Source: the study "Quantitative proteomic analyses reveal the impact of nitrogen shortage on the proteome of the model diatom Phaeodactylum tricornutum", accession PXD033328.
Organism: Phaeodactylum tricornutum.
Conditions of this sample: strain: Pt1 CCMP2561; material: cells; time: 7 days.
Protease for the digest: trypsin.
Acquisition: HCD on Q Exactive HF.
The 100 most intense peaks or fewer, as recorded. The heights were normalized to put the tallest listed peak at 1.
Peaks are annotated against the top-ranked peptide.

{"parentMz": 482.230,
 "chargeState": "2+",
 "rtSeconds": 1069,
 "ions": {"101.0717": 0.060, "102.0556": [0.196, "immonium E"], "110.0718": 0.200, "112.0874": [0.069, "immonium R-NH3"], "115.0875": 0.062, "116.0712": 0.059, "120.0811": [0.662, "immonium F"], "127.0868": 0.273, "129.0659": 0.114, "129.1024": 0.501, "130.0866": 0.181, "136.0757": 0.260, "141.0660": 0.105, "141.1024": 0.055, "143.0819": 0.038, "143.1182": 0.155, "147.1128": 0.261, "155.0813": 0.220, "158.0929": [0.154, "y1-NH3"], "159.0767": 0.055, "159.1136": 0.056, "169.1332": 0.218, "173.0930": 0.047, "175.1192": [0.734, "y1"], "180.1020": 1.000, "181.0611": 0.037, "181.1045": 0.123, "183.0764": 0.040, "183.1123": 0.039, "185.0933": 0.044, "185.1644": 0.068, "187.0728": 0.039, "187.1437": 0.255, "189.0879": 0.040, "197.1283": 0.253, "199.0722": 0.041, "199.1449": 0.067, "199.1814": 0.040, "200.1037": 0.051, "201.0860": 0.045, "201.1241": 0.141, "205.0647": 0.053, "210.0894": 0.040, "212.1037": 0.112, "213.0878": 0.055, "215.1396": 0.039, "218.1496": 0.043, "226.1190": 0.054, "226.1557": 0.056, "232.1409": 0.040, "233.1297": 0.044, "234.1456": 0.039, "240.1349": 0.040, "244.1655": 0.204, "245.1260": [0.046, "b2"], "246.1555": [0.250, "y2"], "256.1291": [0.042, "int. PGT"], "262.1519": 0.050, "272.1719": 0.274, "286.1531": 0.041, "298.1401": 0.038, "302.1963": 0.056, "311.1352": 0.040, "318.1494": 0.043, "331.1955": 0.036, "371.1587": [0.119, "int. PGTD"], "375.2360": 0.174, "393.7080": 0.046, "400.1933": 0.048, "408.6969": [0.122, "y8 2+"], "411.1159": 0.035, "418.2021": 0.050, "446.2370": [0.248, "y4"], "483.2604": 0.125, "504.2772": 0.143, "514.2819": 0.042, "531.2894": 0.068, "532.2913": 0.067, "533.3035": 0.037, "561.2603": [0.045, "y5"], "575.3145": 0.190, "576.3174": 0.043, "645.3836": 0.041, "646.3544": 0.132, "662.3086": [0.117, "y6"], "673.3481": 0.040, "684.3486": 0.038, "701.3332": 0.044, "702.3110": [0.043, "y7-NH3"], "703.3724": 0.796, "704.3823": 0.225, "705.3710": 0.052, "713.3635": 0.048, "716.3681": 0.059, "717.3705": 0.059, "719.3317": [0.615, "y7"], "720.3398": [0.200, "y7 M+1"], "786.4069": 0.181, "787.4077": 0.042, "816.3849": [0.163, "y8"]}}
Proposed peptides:
#1 FPGTDAEAR, very strong, 99%
Modifications: none
Molecular formula: C41H62N12O15
Calculated mass: 962.4458 Da
Share of listed intensity explained: 29%
Measured neutral mass: 962.445 Da
Probable second peptide in the scan: LM[Oxidation]GAAELSR, 2+, precursor 482.25. Ions: 262.1519 = y2, 318.1494 = b3, 375.2360 = y3, 504.2772 = y4, 575.3145 = y5, 646.3544 = y6, 703.3724 = y7